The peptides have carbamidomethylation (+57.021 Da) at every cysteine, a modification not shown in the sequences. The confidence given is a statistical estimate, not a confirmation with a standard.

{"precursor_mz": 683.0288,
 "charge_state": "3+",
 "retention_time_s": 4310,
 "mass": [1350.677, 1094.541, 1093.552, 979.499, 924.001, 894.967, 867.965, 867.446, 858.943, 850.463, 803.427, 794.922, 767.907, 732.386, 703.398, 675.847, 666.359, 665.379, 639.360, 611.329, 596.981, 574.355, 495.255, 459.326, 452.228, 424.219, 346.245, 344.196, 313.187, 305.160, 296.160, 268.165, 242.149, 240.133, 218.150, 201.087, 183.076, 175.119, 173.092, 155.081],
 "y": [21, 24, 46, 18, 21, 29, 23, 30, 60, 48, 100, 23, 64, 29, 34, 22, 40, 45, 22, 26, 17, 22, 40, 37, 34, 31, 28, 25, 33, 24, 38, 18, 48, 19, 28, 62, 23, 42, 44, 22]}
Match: EALQAAIEKNEFEDIKAK
Probability: 0.99
Mods: none | Precursor error: +0.6 ppm | Bond coverage: 15 of 17 | Observed mass: 2046.065 Da
Annotated peaks:
m/z 218.150: y2+
m/z 346.245: y3+
m/z 459.326: y4+
m/z 574.355: y5+
m/z 703.398: y6+
m/z 850.463: y7+
m/z 979.499: y8+
m/z 1093.552: y9+
m/z 611.329: y10++
m/z 1350.677: y11+
m/z 675.847: y11++
m/z 732.386: y12++
m/z 767.907: y13++
m/z 803.427: y14++
m/z 867.446: y15++
m/z 924.001: y16++
m/z 201.087: b2+
m/z 794.922: y14-NH3++
m/z 858.943: y15-NH3++
m/z 183.076: b2-H2O+
m/z 296.160: b3-H2O+
m/z 424.219: b4-H2O+
m/z 495.255: b5-H2O+
m/z 173.092: a2+
m/z 242.149: internal LQ
m/z 313.187: internal ALQ

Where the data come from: The sample comes from Bacillus atrophaeus ATCC 9372. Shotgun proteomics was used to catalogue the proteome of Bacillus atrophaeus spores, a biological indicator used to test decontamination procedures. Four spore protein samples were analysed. The sample: strain: ATCC 9372; material: spores; extract: SDS-PAGE single band, trypsin digest. The sample was digested using trypsin. The spectra were recorded on Q Exactive HF.